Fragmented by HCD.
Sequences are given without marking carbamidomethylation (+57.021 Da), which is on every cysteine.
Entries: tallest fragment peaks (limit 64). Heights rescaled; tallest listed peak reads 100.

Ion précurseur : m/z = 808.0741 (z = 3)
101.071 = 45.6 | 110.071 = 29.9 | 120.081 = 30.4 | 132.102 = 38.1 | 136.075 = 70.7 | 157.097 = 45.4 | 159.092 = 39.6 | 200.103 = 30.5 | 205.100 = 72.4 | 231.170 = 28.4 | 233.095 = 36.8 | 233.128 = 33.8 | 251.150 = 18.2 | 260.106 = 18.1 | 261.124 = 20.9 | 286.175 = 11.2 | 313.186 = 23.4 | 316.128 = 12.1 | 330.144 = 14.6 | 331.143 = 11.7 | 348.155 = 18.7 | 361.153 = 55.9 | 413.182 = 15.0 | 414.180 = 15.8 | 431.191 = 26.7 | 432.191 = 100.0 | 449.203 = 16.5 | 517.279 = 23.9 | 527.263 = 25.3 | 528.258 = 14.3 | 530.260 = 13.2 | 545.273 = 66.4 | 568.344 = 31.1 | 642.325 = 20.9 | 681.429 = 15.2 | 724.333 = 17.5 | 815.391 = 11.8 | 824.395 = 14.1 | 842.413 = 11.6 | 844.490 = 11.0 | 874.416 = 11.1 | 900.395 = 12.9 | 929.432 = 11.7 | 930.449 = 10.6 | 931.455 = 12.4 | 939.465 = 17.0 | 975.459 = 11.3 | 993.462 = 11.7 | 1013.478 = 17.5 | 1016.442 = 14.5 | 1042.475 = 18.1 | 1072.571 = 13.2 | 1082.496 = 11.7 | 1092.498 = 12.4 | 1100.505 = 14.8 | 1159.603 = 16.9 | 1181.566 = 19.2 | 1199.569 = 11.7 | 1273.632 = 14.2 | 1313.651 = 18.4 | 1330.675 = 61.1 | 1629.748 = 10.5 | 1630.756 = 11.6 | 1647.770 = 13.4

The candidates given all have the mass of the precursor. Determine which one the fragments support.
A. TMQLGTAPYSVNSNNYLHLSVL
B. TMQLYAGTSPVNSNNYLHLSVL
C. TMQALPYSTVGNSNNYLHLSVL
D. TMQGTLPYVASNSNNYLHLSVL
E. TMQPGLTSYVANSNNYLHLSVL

TMQALPYSTVGNSNNYLHLSVL, labeled C.

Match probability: 0.99
Ions assigned: b4 432.19, a2 205.10, Imm-Y 136.08, b5 545.27, y12 1330.68, b3 361.15, Imm-Q 101.07, internal VG 157.10, y1 132.10, b2 233.10, internal PY-CO 233.13, y5 568.34, internal QA 200.10, Imm-H 110.07, y2 231.17, b5-H2O 527.26, a5 517.28, internal QAL 313.19, internal PY 261.12, b6 642.33, internal PYS 348.16, y12-NH3 1313.65, internal LH 251.15, internal MQ 260.11, y17^2 939.47, y10 1159.60, internal PYST 449.20, b4-H2O 414.18, y6 681.43, internal PYS-H2O 330.14, internal NYLH 528.26, y9 1072.57, b9 993.46, internal MQA 331.14, b9-H2O 975.46, b8-H2O 874.42, y7 844.49